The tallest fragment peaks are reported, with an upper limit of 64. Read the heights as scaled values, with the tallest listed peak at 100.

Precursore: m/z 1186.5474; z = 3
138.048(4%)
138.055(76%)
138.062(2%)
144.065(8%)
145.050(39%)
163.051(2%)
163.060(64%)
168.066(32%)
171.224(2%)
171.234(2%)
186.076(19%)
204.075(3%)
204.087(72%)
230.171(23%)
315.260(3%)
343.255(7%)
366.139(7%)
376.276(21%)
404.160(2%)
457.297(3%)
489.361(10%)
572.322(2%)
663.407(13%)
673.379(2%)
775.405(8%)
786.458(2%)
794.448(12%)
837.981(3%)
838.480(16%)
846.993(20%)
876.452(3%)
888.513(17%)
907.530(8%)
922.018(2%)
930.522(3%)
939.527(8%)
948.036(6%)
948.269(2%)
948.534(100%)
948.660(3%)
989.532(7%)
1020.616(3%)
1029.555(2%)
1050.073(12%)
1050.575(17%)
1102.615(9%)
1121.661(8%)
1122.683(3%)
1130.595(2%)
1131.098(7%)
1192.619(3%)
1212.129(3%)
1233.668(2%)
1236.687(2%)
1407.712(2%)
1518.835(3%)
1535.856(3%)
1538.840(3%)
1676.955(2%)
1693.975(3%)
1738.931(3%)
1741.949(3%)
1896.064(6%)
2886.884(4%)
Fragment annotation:
948.53  Y1^2
138.06  oxonium HexNAc fragment
204.09  oxonium HexNAc
168.07  oxonium HexNAc-2H2O
230.17  tag ion
376.28  y1
846.99  Y0^2
186.08  oxonium HexNAc-H2O
1050.58  Y2^2+i
663.41  y3
794.45  y4
1050.07  Y2^2
489.36  y2
1121.66  y7
907.53  y5
144.07  oxonium HexNAc fragment
366.14  oxonium HexHexNAc
1131.10  Y3^2
343.26  b1
1896.06  Y1
315.26  a1
1212.13  Y4^2
457.30  b2
1020.62  y6
1236.69  y8
786.46  b5
572.32  b3
673.38  b4
Sequence: [+229.1629]-LN[+1864.6342]DTLLMC[+71.0371]LK[+229.1629] - probable, 90%
Protein match: Leptin receptor (LEPR, P48357) | Species: Homo sapiens

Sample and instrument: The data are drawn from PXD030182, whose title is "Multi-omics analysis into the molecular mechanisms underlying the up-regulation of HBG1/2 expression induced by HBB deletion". Sample from Homo sapiens. Sample details: strain: HUDEP2; material: cells; mixed conditions: wild type and HBB knockout. The peptides come from proteins digested with trypsin. Instrument: LTQ Orbitrap (fragmentation by HCD).